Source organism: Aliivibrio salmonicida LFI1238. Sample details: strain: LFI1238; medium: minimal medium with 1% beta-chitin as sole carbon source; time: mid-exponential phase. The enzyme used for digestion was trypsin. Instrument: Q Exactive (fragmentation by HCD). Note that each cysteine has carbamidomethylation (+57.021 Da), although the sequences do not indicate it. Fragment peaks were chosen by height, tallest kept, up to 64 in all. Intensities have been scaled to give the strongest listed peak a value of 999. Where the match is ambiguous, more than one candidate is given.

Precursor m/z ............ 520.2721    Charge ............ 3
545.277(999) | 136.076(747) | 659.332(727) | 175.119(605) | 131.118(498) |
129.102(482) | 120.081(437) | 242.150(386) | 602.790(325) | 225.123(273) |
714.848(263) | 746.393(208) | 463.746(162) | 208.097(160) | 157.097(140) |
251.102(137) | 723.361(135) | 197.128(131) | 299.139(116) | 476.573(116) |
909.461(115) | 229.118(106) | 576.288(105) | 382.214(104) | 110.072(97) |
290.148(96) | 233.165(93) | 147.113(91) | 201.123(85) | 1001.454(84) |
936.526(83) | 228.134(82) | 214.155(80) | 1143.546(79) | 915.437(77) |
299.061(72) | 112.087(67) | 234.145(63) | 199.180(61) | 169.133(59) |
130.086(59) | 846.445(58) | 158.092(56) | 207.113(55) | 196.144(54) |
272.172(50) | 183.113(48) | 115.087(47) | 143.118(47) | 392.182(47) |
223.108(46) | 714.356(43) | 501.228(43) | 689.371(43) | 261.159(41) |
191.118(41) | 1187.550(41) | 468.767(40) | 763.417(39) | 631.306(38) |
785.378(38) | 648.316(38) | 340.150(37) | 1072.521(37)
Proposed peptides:
1) LQLDYYGLFRDR, 99%
Modified residues: none | Theoretical neutral mass: 1557.7940 Da | Precursor mass error: +0.3 ppm | Explained intensity: 66% | Organism: Aliivibrio salmonicida | Measured neutral mass: 1557.794 Da | Order not shown by the fragments: G7-R10
Peak identities:
mz,ion
112.087,imm(R-NH3)
120.081,imm(F)
136.076,imm(Y)
158.092,y1-NH3
175.119,y1
201.123,int. LD-CO
214.155,a2
225.123,b2-NH3
229.118,int. LD
233.165,int. LF-CO
242.150,b2
261.159,int. LF
290.148,y2
382.214,y6++
392.182,int. LDY
463.746,y7++
545.277,y8++
576.288,y4-NH3
602.790,y9++
659.332,y10++
689.371,y5-NH3
714.356,y11-H2O++
714.848,y11-NH3++
723.361,y11++
746.393,y6-NH3
763.417,y6
909.461,y7-NH3
1072.521,y8-NH3
1187.550,y9-NH3